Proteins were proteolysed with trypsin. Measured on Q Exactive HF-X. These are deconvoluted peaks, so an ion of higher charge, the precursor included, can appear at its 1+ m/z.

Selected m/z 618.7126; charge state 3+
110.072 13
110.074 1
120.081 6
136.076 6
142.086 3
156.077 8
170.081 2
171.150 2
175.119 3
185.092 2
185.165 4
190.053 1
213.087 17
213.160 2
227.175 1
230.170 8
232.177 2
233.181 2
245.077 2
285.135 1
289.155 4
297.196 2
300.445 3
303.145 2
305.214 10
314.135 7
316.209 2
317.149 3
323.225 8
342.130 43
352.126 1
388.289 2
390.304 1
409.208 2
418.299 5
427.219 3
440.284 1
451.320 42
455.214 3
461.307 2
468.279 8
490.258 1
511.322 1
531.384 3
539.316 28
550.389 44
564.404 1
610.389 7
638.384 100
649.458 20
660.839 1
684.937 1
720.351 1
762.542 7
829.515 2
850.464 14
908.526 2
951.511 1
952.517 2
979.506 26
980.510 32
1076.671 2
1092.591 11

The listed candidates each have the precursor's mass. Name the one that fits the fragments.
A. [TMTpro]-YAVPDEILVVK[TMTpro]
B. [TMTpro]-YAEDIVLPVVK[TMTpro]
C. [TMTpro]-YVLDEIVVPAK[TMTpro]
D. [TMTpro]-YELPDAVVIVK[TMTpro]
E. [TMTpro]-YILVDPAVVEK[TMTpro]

Candidate A. In terms of matched b and y ions, the counts are 10 for A, 5 for B, 2 for C, 5 for D and 3 for E.

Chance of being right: 0.99
Identified fragments:
136.076 → Y immonium
185.092 → PD-28 internal
185.165 → LV-28 internal
213.087 → PD internal
213.160 → LV internal
227.175 → IL internal
245.077 → DE internal
305.214 → whole tag
342.130 → PDE internal
440.284 → a1
451.320 → y1
455.214 → PDEI internal
468.279 → b1
511.322 → a2
539.316 → b2
550.389 → y2
610.389 → a3
638.384 → b3
649.458 → y3
762.542 → y4
850.464 → b5
951.511 → a6
979.506 → b6
1092.591 → b7